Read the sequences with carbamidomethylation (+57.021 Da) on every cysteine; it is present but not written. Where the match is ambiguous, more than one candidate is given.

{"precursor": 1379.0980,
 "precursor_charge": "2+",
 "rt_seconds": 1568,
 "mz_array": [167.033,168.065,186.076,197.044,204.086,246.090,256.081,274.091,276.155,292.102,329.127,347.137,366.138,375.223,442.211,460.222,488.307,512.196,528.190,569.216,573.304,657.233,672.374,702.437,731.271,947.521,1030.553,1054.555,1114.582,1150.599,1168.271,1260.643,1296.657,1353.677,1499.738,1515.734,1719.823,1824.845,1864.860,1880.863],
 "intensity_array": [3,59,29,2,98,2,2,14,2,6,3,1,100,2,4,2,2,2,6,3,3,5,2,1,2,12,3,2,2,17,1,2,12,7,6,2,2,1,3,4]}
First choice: NMTLLVEK plus an N-glycan near 1810 Da; its composition is open (very likely)
Neutral mass: 2756.181 Da
Assignments: 168.065 (oxonium HexNAc-2H2O); 186.076 (oxonium HexNAc-H2O); 204.086 (oxonium HexNAc); 246.090 (b2); 276.155 (y2); 329.127 (b3-H2O); 347.137 (b3); 366.138 (oxonium HexHexNAc); 375.223 (y3); 442.211 (b4-H2O); 460.222 (b4); 488.307 (y4); 512.196 (oxonium HexHexNAcFuc); 528.190 (oxonium Hex2HexNAc); 573.304 (b5); 672.374 (b6); 702.437 (y6); 947.521 (Y0); 1150.599 (Y1); 1296.657 (Y1+Fuc); 1353.677 (Y2); 1499.738 (Y2+Fuc); 1515.734 (Y3)

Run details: The proteins had been digested by trypsin. Fragmentation | HCD.